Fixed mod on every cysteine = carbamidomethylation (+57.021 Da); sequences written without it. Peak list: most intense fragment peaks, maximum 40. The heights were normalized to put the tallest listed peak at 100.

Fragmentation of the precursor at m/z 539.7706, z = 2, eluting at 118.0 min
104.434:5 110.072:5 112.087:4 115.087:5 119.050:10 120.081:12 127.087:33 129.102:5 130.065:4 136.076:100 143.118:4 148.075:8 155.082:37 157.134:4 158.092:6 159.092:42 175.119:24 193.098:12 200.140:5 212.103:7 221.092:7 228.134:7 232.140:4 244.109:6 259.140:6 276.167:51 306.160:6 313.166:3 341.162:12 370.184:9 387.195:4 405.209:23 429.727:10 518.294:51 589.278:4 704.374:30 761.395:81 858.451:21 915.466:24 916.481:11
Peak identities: 112.087 R-NH3 immonium | 127.087 internal GP-CO | 136.076 Y immonium | 155.082 internal GP | 158.092 y(1)-NH3 | 159.092 W immonium | 175.119 y(1) | 193.098 a(2) | 212.103 internal GPG | 221.092 b(2) | 244.109 internal GW | 259.140 y(2)-NH3 | 276.167 y(2) | 341.162 internal PGW | 387.195 y(3)-H2O | 405.209 y(3) | 429.727 y(7)++ | 518.294 y(4) | 704.374 y(5) | 761.395 y(6) | 858.451 y(7) | 915.466 y(8)
What it could be: {"YGPGWIETR": 0.99}
PTMs: none
Calculated mass: 1077.5243 Da
Mass error: +2.1 ppm
Bonds covered: 8 of 8
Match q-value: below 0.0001
From protein: 3-phosphoshikimate 1-carboxyvinyltransferase (aroA, Q9RND7)
Location: 295-303
Protein's organism: Bordetella bronchiseptica
Order not shown by the fragments: none

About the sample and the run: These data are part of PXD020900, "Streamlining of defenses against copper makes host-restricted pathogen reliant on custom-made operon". Source organism: Bordetella bronchiseptica. Digestion was done with trypsin. Instrument of acquisition: Q Exactive.